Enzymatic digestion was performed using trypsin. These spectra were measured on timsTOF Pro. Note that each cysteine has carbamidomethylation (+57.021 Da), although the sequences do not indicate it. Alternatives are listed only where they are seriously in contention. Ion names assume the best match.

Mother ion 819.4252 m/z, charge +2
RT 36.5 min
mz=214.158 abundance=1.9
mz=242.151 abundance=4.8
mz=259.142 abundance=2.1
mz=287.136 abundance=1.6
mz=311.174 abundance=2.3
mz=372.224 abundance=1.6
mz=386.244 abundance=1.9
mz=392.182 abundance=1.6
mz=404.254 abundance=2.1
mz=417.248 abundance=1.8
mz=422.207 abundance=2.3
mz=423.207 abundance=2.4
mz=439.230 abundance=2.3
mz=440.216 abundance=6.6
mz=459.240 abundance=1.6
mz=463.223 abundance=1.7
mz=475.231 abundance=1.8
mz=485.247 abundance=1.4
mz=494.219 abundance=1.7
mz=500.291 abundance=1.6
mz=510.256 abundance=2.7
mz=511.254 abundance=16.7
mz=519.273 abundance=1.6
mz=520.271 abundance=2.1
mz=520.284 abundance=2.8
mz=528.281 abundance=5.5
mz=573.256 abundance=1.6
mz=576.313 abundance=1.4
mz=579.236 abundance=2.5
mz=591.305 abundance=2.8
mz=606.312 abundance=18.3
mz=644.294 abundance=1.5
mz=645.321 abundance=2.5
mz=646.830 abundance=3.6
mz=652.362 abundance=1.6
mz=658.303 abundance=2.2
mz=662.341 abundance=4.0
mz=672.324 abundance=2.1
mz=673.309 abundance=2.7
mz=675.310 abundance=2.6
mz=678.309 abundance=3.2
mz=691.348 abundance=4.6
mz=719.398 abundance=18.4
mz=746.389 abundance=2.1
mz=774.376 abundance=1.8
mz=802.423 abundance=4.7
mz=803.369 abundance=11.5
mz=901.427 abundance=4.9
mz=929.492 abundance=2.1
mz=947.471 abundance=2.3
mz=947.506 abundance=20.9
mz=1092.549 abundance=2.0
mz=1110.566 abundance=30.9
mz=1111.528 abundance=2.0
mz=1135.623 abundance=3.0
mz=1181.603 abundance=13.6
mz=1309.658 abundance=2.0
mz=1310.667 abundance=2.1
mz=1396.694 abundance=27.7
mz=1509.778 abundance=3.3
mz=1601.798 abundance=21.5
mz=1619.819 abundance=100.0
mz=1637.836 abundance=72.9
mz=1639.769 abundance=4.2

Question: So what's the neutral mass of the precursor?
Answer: 1636.836 Da, obtained as 2 × (m/z − 1.00728).

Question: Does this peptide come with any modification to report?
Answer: Nope.

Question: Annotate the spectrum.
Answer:
y3+ +EKK: 404.254
y4+ +D: 519.273
y5+ +S: 606.312
y6+ +L: 719.398
y8+ +EV: 947.506
y9+ +Y: 1110.566
y10+ +A: 1181.603
y10++: 591.305
y11+ +Q: 1309.658
y12+ +S: 1396.694
y13+ +L: 1509.778
b2+ +QL: 242.151
b5+ +SQA: 528.281
b6+ +Y: 691.348
y3-H2O+: 386.244
y8-H2O+: 929.492
y9-H2O+: 1092.549
y11-NH3++: 646.830
y13-H2O++: 746.389
b3-H2O+: 311.174
b4-H2O+: 439.230
b4-NH3+: 440.216
b5-NH3+: 511.254
b7-NH3+: 803.369
b8-H2O+: 901.427
a2+: 214.158
prec+: 1637.836
int SQA: 287.136
int YEV: 392.182
y11+ M+1: 1310.667

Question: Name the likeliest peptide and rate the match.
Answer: QLSQAYEVLSDEKK (prob. 99%)

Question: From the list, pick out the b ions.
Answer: b2, b5 and b6.

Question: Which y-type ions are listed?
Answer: y3, y4, y5, y6, y8, y9, y10, y11, y12 and y13.